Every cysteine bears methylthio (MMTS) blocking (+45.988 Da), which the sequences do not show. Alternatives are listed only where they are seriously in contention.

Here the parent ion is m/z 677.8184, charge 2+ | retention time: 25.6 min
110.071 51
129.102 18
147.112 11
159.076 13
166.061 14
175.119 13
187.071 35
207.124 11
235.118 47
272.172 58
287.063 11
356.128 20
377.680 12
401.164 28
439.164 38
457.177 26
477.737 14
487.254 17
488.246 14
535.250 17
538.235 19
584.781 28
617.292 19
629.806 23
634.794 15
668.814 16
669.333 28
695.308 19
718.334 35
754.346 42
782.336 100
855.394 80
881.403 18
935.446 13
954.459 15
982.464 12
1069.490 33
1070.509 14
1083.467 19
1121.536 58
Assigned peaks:
175.119 → y1
272.172 → y2
488.246 → y4
617.292 → y5
754.346 → y6
377.680 → y6++
855.394 → y7
954.459 → y8
477.737 → y8++
1069.490 → y9
535.250 → y9++
584.781 → y10++
187.071 → b2
401.164 → b4
1083.467 → b10
159.076 → a2
668.814 → precursor-H2O++
110.071 → imm(H)
Top hit: GEVDVTHESEPR - confident, 99%
PTMs: none; Molecular formula: C55H87N17O23; Error: +4.6 ppm; Bond coverage: 9 of 11; From protein: Nudix hydrolase 15 (Nudt15, A0ABK0M5Z8); Location: 127-138; Organism: Rattus norvegicus; Measured neutral mass: 1353.622 Da; Order not fixed by the main ion series: G1-E2, S9-E10

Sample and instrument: Taxon: Rattus norvegicus. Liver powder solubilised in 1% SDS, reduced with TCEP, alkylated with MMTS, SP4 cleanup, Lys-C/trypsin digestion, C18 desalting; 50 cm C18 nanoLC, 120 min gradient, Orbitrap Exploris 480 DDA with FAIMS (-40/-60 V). Recorded for this sample: strain: BXH6 recombinant inbred; material: liver; genotype: Tuft1 nonsense mutant. For digestion, trypsin was used. Run on Orbitrap Exploris 480, fragmented with HCD.